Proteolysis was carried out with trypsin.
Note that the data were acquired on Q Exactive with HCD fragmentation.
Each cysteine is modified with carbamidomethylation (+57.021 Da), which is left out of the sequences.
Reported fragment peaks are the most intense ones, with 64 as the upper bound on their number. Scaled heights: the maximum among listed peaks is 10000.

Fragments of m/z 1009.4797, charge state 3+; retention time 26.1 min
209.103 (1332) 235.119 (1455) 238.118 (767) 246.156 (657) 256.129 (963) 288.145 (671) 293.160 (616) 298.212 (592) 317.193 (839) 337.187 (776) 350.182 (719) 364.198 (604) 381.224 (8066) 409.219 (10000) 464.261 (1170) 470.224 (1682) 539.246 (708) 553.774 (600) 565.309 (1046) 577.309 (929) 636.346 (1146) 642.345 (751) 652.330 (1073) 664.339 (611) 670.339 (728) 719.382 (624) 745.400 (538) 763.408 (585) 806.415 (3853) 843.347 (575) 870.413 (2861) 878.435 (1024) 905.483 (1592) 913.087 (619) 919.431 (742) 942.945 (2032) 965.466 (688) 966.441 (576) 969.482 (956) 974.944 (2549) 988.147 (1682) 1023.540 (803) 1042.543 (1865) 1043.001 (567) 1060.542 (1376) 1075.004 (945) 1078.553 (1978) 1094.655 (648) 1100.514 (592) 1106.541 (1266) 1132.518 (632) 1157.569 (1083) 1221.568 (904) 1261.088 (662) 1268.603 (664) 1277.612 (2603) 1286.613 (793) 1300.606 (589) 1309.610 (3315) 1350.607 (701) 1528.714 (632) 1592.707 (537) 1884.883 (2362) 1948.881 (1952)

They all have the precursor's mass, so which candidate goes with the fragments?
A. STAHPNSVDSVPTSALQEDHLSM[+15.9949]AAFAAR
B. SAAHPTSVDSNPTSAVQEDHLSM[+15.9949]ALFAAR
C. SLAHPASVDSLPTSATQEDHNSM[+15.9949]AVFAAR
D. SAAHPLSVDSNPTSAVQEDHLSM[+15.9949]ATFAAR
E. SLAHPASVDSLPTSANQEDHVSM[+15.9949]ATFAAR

Pick E, SLAHPASVDSLPTSANQEDHVSM[+15.9949]ATFAAR.

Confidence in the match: 99%
Matched peaks: int. AH = 209.103; int. HP = 235.119; int. PAS-H2O = 238.118; y2 = 246.156; int. PAS = 256.129; y3 = 317.193; a4 = 381.224; b4 = 409.219; y4 = 464.261; int. PASVD = 470.224; y10^2+ = 553.774; y5 = 565.309; b6 = 577.309; y6 = 636.346; b7 = 664.339; y7-CH4SO = 719.382; b8-H2O = 745.400; b8 = 763.408; y8-CH4SO = 806.415; y8 = 870.413; b9 = 878.435; y9-CH4SO = 905.483; y18-CH4SO^2+ = 942.945; b10 = 965.466; y9 = 969.482; y18^2+ = 974.944; precursor-CH4SO^3+ = 988.147; y10-CH4SO = 1042.543; y20-CH4SO^2+ = 1043.001; b11-H2O = 1060.542; y20^2+ = 1075.004; b11 = 1078.553; y21-CH4SO^2+ = 1100.514; y10 = 1106.541; y21^2+ = 1132.518; y11-CH4SO = 1157.569; y11 = 1221.568; y24^2+ = 1261.088; y25-CH4SO^2+ = 1277.612; y12-CH4SO = 1286.613; y25-H2O^2+ = 1300.606; y25^2+ = 1309.610; y12 = 1350.607; y14-CH4SO = 1528.714; y14 = 1592.707; y18-CH4SO = 1884.883; y18 = 1948.881